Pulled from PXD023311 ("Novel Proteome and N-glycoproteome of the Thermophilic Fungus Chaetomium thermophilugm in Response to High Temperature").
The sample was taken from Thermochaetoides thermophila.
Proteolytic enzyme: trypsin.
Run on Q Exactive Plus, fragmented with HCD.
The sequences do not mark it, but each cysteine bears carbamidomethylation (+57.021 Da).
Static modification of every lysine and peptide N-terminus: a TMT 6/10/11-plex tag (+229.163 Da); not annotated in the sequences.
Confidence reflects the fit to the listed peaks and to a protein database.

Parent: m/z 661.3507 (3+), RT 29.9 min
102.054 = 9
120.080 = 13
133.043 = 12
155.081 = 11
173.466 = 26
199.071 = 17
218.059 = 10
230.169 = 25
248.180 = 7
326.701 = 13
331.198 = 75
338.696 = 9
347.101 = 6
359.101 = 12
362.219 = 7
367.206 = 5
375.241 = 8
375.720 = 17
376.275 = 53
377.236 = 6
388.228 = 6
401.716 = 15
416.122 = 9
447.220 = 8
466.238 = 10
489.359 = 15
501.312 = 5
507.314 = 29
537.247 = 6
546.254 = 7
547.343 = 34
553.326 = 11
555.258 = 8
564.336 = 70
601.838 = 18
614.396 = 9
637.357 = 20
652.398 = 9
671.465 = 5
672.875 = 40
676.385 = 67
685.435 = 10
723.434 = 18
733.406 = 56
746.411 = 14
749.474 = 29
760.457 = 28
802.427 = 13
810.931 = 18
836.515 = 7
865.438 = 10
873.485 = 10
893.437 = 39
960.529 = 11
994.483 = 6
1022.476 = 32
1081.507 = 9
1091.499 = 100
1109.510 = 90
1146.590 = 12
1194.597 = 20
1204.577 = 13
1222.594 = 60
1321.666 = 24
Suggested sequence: FGLEGCESLVPGMK (secure, 99%)
PTMs: only the fixed ones | Molecular formula: C82[13C]8H146N18[15N]2O25S2 | Matched intensity: 65% | Bonds covered: 12 of 13 | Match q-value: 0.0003 | Organism: Chaetomium thermophilum | Precursor neutral mass: 1981.030 Da | Residues whose order the peaks leave open: G2-L3
Peak annotations:
102.054 = 9 "immonium E"
120.080 = 13 "immonium F"
133.043 = 12 "immonium C(cam)"
155.081 = 11 "int. PG"
173.466 = 26 "?"
199.071 = 17 "?"
218.059 = 10 "int. GC"
230.169 = 25 "tag ion"
248.180 = 7 "?"
326.701 = 13 "?"
331.198 = 75 "y4^2"
338.696 = 9 "?"
347.101 = 6 "int. EGC"
359.101 = 12 "?"
362.219 = 7 "?"
367.206 = 5 "?"
375.241 = 8 "?"
375.720 = 17 "?"
376.275 = 53 "y1"
377.236 = 6 "b1"
388.228 = 6 "?"
401.716 = 15 "?"
416.122 = 9 "?"
447.220 = 8 "?"
466.238 = 10 "?"
489.359 = 15 "?"
501.312 = 5 "?"
507.314 = 29 "y2"
537.247 = 6 "?"
546.254 = 7 "?"
547.343 = 34 "b3"
553.326 = 11 "?"
555.258 = 8 "?"
564.336 = 70 "y3"
601.838 = 18 "?"
614.396 = 9 "?"
637.357 = 20 "?"
652.398 = 9 "?"
671.465 = 5 "?"
672.875 = 40 "?"
676.385 = 67 "b4"
685.435 = 10 "?"
723.434 = 18 "?"
733.406 = 56 "b5"
746.411 = 14 "?"
749.474 = 29 "?"
760.457 = 28 "y5"
802.427 = 13 "?"
810.931 = 18 "?"
836.515 = 7 "?"
865.438 = 10 "a6"
873.485 = 10 "?"
893.437 = 39 "b6"
960.529 = 11 "?"
994.483 = 6 "a7"
1022.476 = 32 "b7"
1081.507 = 9 "?"
1091.499 = 100 "b8-H2O"
1109.510 = 90 "b8"
1146.590 = 12 "?"
1194.597 = 20 "a9"
1204.577 = 13 "b9-H2O"
1222.594 = 60 "b9"
1321.666 = 24 "b10"